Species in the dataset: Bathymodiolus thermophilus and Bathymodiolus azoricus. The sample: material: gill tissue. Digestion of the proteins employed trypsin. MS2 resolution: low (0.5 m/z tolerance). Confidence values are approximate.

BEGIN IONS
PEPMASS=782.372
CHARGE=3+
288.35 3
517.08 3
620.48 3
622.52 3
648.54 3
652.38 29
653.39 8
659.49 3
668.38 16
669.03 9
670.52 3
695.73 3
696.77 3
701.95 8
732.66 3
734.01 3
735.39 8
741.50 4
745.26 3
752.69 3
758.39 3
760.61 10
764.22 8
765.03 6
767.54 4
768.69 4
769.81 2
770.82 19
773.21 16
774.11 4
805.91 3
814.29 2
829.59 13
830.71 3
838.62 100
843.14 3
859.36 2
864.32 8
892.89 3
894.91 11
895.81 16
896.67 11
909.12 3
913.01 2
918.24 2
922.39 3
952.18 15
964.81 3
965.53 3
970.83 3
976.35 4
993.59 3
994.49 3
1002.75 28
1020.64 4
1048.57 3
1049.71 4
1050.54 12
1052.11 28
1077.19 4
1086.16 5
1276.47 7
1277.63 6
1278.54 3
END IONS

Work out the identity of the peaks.
y(5)	620.48
b(11)++	648.54
b(6)-H2O	652.38
y(17)+++	669.03
b(6)	670.52
y(6)	735.39
b(13)++	741.50
b(7)	767.54
b(14)++	805.91
y(14)-H2O++	829.59
y(14)++	838.62
y(7)	864.32
y(15)++	894.91
y(16)++	952.18
y(17)++	1002.75
b(18)++	1020.64
y(9)	1050.54
y(18)++	1052.11
b(19)++	1086.16

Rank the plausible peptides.
EIVTNIPLHFMGEEDNEAMR
Estimated probability: 0.99

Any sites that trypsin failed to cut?
Count: 0.